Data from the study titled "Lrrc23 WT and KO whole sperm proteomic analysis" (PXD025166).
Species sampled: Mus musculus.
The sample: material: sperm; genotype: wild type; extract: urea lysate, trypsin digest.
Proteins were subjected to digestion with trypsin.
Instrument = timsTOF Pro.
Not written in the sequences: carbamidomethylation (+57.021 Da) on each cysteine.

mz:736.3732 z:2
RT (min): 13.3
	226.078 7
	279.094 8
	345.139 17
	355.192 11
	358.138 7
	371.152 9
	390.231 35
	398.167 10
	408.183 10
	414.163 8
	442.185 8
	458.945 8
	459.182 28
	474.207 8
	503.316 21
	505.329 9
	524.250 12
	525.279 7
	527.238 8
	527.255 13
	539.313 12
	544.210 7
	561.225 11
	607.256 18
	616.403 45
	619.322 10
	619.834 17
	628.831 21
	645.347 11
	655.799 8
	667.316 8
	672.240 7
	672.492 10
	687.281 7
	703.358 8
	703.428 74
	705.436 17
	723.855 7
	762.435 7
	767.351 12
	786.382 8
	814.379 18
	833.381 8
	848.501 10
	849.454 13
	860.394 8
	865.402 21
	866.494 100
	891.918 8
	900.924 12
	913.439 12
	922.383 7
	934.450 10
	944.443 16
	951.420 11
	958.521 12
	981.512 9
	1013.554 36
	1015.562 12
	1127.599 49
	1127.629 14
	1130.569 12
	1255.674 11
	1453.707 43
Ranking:
#1 TDQNFYSLLGVSK (99%)
Modified residues: none | Monoisotopic mass: 1470.7355 Da | Share of listed intensity explained: 48% | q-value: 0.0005 | Taxon: Mus musculus | Precursor neutral mass: 1470.732 Da | Cleavage: one end was not made by the enzyme | Residues the ladder does not order: T1-D2, G10-K13
Assigned peaks:
345.139 b3
390.231 y4
398.167 int(FYS)
459.182 b4
503.316 y5
616.403 y6
619.322 y11-H2O++
619.834 y11-NH3++
703.428 y7
848.501 y8-H2O
849.454 y8-NH3
866.494 y8
951.420 b8-H2O
1013.554 y9
1127.599 y10
1255.674 y11